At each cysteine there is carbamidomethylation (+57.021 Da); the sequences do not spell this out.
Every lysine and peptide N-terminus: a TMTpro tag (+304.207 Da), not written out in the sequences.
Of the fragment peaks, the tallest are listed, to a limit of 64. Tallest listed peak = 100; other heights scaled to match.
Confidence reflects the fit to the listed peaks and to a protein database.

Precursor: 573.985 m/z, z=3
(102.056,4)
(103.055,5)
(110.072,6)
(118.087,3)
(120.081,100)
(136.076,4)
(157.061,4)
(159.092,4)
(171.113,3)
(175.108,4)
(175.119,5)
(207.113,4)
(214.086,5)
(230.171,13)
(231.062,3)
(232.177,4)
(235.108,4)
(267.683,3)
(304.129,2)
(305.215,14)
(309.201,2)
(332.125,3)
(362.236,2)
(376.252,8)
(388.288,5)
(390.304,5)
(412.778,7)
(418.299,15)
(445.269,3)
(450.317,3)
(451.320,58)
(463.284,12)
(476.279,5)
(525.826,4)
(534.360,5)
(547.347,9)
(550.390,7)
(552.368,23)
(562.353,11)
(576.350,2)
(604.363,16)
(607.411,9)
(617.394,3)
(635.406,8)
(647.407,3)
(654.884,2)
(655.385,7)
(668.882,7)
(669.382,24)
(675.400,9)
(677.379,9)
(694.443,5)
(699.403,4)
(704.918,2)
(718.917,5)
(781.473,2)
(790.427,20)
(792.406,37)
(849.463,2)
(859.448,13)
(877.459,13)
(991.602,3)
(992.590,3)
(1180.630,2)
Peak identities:
immonium F: 120.081
int. FS-CO: 207.113
int. DD: 231.062
int. FS: 235.108
intact tag: 305.215
b1: 376.252
b2-H2O: 445.269
y1: 451.320
b2: 463.284
a3: 534.360
y2: 550.390
b3: 562.353
y3: 607.411
b4: 677.379
y4: 694.443
y5: 781.473
b5: 792.406
Possible sequences:
- ASVDDFSSGVK, probability 0.99
Elemental formula: C63[13C]14H124N14[15N]4O25
Calculated monoisotopic mass: 1718.9336 Da
Backbone bonds with an ion: 10 of 10
Precursor neutral mass: 1718.933 Da

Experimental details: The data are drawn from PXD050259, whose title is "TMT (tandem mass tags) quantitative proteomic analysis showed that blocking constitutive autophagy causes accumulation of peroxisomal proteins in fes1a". Sample species: Arabidopsis thaliana. Sample details: material: seedlings; medium: MS solid medium. Protein digestion was performed with trypsin. Acquired on Q Exactive HF with HCD.